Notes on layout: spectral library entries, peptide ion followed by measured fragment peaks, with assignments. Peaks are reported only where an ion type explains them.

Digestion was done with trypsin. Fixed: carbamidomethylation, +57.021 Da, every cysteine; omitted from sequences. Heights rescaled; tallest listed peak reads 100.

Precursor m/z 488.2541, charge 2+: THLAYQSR
737.393 : 100 y(6) | 720.367 : 5 y(6)-NH3 | 719.383 : 2 y(6)-H2O
624.309 : 59 y(5) | 606.302 : 2 y(5)-H2O | 553.271 : 12 y(4)
437.730 : 14 y(7)^2 | 390.210 : 2 y(3) | 373.182 : 2 y(3)-NH3
352.197 : 16 b(3) | 334.187 : 3 b(3)-H2O | 292.129 : 2 internal-YQ
262.151 : 3 y(2) | 251.150 : 9 internal-HL | 239.114 : 66 b(2)
223.155 : 10 internal-HL-CO | 221.103 : 5 b(2)-H2O | 211.118 : 9 a(2)
175.119 : 25 y(1) | 158.092 : 2 y(1)-NH3 | 136.076 : 7 imm Y
110.072 : 19 imm H
Match confidence: 99%